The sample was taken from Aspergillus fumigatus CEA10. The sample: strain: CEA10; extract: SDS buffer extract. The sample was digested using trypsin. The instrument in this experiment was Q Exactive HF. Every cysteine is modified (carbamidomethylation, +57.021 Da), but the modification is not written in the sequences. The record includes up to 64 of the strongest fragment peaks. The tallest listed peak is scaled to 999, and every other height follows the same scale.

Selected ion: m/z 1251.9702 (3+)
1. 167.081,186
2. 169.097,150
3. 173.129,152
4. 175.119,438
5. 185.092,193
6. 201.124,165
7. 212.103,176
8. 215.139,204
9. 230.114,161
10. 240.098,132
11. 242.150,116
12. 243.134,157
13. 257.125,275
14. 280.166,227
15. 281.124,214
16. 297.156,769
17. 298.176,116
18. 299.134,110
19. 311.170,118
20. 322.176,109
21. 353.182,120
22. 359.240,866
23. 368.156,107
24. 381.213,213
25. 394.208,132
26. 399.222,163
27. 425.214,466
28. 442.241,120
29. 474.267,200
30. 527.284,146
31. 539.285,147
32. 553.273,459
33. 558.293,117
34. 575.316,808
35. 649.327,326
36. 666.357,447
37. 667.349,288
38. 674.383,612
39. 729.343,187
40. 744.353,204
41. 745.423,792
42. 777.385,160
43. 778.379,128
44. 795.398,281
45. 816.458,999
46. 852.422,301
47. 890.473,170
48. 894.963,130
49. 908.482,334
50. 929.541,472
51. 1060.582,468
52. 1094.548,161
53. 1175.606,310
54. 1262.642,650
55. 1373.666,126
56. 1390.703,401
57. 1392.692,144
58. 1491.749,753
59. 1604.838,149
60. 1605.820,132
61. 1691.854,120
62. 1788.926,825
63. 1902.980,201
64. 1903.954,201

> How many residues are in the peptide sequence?
The peptide has 35 residues.

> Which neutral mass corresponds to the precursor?
3752.889 Da, the result of (m/z minus 1.00728) times 3.

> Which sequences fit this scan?
ELPAQQQLGESTQQLSLNPSLTQSDMLAAVTDAIR, almost certain, 99%

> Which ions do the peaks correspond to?
167.081 → internal PS-18
169.097 → internal PA
173.129 → internal LS-28
175.119 → y1
185.092 → internal PS
201.124 → internal LS
212.103 → internal NP
215.139 → a2
230.114 → internal TQ
242.150 → internal QL
243.134 → b2
257.125 → internal QQ
280.166 → internal PSL-18
281.124 → internal NPS-18
297.156 → internal PAQ
298.176 → internal PSL
299.134 → internal NPS
322.176 → b3-18
359.240 → y3
399.222 → internal PSLT
425.214 → internal PAQQ
474.267 → y4
527.284 → internal PSLTQ
539.285 → b5
553.273 → internal PAQQQ
558.293 → y5-17
575.316 → y5
649.327 → b6-18
666.357 → internal PAQQQL
674.383 → y6
745.423 → y7
777.385 → b7-18
778.379 → b7-17
795.398 → b7
816.458 → y8
890.473 → b8-18
894.963 → y17^2
908.482 → b8
929.541 → y9
1060.582 → y10
1094.548 → b10
1175.606 → y11
1262.642 → y12
1373.666 → y13-17
1390.703 → y13
1491.749 → y14
1604.838 → y15
1691.854 → y16
1788.926 → y17

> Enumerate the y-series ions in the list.
y1, y3, y4, y5, y6, y7, y8, y9, y10, y11, y12, y13, y14, y15, y16 and y17.